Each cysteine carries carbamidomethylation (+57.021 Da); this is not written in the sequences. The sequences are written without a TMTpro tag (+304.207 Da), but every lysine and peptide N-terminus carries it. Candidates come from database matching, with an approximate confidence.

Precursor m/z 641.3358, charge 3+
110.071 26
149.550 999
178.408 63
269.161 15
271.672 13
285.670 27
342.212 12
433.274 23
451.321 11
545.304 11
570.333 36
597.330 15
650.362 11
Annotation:
y2: 269.161
y6: 650.362
b1: 433.274
b2: 570.333
b2++: 285.670
b3++: 342.212
immonium H: 110.071
Peptide matches:
- QHIVNDM(+15.99)NPGNLHL	0.80
Neutral mass: 1920.986 Da

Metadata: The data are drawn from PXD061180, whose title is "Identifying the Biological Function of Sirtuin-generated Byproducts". Sample from Homo sapiens. Recorded for this sample: strain: HCT116; material: cell lysate; extract: soluble fraction after 48-58 °C heat gradient; multiplexed treatments: water control, O-acetyl-ADP-ribose, ADP-ribose, nicotinamide, NAD, AMP (1 mM each). Protein cleavage by trypsin. How were the spectra acquired? On Orbitrap Fusion Lumos, using HCD.